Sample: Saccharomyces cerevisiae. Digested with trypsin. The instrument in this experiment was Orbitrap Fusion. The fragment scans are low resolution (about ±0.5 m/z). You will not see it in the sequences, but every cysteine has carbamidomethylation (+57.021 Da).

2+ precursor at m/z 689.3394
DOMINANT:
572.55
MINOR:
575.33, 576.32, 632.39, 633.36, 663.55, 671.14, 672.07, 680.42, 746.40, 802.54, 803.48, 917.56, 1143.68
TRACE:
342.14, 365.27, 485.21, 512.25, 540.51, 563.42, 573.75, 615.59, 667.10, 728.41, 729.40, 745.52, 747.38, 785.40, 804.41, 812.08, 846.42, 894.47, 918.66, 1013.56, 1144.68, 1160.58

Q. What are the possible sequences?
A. FSPEDGLGPLM(+15.99)AK (near certain)

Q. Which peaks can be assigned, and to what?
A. 365.27 y3, 563.42 y11-H2O++, 572.55 y11++, 575.33 y5, 576.32 b5, 632.39 y6, 633.36 b6, 680.42 prec-H2O++, 745.52 y7, 746.40 b7, 747.38 b7 13C, 785.40 b8-H2O, 802.54 y8, 803.48 b8, 804.41 b8 13C, 917.56 y9, 918.66 y9 13C, 1013.56 b10, 1143.68 y11, 1144.68 y11 13C, 1160.58 b11

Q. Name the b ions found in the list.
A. b5, b6, b7, b8, b10 and b11.

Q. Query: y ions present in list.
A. y3, y5, y6, y7, y8, y9 and y11.